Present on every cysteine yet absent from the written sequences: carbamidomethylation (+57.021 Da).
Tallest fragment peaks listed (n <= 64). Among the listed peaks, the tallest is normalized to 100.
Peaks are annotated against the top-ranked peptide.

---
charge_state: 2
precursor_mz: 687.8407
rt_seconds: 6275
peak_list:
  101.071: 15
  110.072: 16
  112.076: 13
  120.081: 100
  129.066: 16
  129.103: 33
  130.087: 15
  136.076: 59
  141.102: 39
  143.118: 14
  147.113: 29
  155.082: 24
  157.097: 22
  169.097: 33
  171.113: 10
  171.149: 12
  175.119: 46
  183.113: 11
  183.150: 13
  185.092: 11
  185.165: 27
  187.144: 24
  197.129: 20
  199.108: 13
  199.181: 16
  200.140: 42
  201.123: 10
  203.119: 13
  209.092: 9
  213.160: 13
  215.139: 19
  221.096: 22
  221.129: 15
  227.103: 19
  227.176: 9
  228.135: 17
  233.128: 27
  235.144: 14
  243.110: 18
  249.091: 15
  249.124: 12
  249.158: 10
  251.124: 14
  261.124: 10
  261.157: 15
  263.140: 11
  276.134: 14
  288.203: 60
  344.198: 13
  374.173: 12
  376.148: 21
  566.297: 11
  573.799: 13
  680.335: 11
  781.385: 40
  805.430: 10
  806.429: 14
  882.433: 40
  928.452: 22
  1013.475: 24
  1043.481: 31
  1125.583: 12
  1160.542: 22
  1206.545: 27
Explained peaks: y1 +R (175.119), y4 +YVE (566.297), y5 +N (680.335), y6 +T (781.385), y7 +T (882.433), y8 +M (1013.475), y9 +F (1160.542), b2 +LT (215.139), b2-H2O (197.129), b3-H2O (344.198), a2 (187.144), immonium F (120.081), immonium Y (136.076)
Proposed peptide: LTFMTTNYVER, probability 0.99
Modifications: none
Elemental formula: C61H95N15O19S
Calculated mass: 1373.6649 Da
Error: +1.4 ppm
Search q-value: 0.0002
Species: Caenorhabditis elegans
Measured neutral mass: 1373.667 Da
Residues the ladder does not order: L1-T2, Y8-E10

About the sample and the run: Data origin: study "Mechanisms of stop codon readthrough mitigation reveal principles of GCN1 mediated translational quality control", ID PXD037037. Species in the dataset: Caenorhabditis elegans and Homo sapiens. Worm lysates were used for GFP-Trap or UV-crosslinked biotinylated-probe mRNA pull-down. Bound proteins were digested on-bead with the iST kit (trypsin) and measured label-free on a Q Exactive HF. Peptides were generated by digestion with trypsin. The fragmentation method was HCD, and the measurements were made on Q Exactive HF.